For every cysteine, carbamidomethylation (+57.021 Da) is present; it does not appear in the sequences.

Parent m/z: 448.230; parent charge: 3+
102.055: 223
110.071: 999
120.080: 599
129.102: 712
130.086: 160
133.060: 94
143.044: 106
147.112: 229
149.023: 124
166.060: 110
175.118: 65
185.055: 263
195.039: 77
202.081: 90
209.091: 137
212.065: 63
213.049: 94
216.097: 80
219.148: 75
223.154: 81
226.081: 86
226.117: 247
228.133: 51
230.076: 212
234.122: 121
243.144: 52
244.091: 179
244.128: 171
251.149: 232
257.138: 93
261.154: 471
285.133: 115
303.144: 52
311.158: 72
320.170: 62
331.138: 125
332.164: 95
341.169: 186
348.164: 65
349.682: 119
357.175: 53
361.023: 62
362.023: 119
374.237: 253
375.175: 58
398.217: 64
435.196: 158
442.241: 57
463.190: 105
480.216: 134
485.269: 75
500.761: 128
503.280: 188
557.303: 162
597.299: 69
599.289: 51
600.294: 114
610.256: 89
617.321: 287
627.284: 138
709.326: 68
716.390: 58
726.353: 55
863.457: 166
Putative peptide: DNLHFVNELNK
Estimated confidence: 99%
Chemical formula: C59H91N17O19
Calculated monoisotopic mass: 1341.6677 Da
Cleavages seen: 9 of 10
From protein: Uncharacterized protein (Bm12386, A0A4E9F1V6)
Taxon: Brugia malayi
Neutral mass: 1341.668 Da
Matched peaks:
110.071: H immonium
129.102: y1-H2O
120.080: F immonium
261.154: y2
617.321: y5
374.237: y3
251.149: LH internal
147.112: y1
102.055: E immonium
230.076: b2
503.280: y4
244.091: NE internal
244.128: y2-NH3
863.457: y7
557.303: y9++
130.086: y1-NH3
627.284: b5
480.216: b4
500.761: y8++
285.133: HF internal
600.294: y5-NH3
463.190: b4-NH3
213.049: b2-NH3
257.138: HF-CO internal
202.081: a2
610.256: b5-NH3
226.081: NE-H2O internal
223.154: LH-CO internal
216.097: NE-CO internal
485.269: y4-H2O
709.326: b6-NH3
398.217: LHF internal
212.065: b2-H2O
716.390: y6
726.353: b6
357.175: NEL internal
243.144: y2-H2O
228.133: NL internal
599.289: a5

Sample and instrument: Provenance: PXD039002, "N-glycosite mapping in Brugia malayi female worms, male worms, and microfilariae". Sample origin: Brugia malayi. Sample conditions: material: whole worms; time: adult male; treatment: PNGase F deglycosylation in 18O water; extract: total tryptic peptides (no enrichment). Protease: trypsin. Tandem mass spectra were obtained on Q Exactive.